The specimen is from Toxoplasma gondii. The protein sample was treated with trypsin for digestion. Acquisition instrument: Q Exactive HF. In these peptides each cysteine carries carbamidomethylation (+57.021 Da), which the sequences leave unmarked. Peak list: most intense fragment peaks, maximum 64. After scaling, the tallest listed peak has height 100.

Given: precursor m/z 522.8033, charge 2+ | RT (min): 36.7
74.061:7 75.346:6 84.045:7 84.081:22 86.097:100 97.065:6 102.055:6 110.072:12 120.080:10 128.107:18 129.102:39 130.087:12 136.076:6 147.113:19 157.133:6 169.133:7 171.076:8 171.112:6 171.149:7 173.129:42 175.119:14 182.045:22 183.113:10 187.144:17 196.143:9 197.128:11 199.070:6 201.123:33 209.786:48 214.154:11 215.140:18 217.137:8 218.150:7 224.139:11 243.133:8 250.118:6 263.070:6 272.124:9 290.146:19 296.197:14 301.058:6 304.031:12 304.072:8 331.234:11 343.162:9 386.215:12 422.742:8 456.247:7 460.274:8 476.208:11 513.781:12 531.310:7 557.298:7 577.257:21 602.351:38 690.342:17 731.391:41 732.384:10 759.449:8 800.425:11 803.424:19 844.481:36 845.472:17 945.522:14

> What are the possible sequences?
VTLEAAEAIK
Probability correct: 90%

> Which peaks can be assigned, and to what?
mz,ion
86.10,immonium L/I
173.13,a2
731.39,y7
129.10,y1-18
602.35,y6
844.48,y8
201.12,b2
84.08,immonium K-17
147.11,y1
296.20,b3-18
945.52,y9
130.09,y1-17
331.23,y3
183.11,b2-18
272.12,int. EAA
343.16,int. AAEA
460.27,y4
422.74,y8^2+
531.31,y5
84.05,immonium E-18
74.06,immonium T
102.06,immonium E
Probably mixed in: QLLLTADDR, 2+, precursor 522.79. Ions: y1 175.12, y2 290.15, y4 476.21, y5 577.26, y6 690.34, y7 803.42